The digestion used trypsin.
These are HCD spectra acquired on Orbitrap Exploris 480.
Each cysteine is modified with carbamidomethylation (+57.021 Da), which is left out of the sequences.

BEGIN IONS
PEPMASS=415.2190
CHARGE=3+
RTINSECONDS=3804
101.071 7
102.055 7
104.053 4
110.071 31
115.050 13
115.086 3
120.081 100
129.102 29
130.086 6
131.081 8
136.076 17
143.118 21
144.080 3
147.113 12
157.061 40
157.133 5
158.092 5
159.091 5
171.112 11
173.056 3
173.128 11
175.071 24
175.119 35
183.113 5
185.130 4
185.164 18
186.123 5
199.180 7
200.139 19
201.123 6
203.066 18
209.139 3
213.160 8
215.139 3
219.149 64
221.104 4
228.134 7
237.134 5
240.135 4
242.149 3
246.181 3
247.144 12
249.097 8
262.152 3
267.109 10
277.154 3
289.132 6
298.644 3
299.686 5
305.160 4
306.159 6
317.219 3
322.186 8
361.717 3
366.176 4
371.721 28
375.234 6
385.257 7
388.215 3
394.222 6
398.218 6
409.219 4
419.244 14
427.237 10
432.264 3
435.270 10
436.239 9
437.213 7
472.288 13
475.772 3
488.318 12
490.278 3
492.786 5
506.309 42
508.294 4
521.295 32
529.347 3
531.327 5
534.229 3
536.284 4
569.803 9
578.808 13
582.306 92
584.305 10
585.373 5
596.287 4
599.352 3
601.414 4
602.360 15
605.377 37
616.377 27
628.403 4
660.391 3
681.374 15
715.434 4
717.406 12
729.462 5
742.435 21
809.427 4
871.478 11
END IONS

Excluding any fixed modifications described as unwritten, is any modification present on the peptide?
None.

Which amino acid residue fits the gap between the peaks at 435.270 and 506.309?
Gap of 71.039 observed, consistent with residue mass 71.037 for alanine (A).

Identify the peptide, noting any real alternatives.
DSGHILDAFLR [90%]

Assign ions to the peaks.
imm F 120.081 | y4 506.309 | y1 175.119 | y9^2+ 521.295 | imm H 110.071 | a2 175.071 | b2 203.066 | y3 435.270 | y1-NH3 158.092 | y8^2+ 492.786 | p-H2O^3+ 409.219

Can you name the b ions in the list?
b2.

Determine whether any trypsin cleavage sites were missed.
Zero.